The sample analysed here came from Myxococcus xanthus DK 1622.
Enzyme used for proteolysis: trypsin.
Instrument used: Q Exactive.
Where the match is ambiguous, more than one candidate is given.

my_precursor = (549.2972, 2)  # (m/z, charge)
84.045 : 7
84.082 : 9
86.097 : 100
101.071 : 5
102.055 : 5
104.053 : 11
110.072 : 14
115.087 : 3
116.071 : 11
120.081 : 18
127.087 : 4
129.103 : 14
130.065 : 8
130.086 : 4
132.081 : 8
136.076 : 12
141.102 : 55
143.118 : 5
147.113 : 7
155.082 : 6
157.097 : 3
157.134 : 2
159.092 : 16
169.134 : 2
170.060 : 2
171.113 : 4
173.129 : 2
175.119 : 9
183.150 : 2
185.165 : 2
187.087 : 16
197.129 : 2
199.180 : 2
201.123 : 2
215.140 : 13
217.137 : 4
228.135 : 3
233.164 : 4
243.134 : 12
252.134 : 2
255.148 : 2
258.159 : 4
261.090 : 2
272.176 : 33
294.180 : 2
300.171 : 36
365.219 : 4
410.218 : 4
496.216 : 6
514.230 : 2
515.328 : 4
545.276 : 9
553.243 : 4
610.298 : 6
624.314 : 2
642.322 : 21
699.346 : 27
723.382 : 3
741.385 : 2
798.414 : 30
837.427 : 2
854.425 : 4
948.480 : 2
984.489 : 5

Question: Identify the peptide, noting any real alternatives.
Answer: LWVGPPWDK (0.90)

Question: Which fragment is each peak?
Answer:
  147.113 y_1
  545.276 y_4
  642.322 y_5
  699.346 y_6
  798.414 y_7
  984.489 y_8
  300.171 b_2
  129.103 y_1-H2O
  130.086 y_1-NH3
  624.314 y_5-H2O
  272.176 a_2
  127.087 int. GP-CO
  155.082 int. GP
  157.097 int. VG
  252.134 int. GPP
  496.216 int. PPWD
  84.082 immonium K-NH3
  86.097 immonium L/I
  159.092 immonium W

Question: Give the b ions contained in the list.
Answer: b2.

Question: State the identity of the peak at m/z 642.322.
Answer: m/z 642.322 is assigned as y_5, that is, the last 5 residues (PPWDK), charge 1+.

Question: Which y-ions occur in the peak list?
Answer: y1, y4, y5, y6, y7 and y8.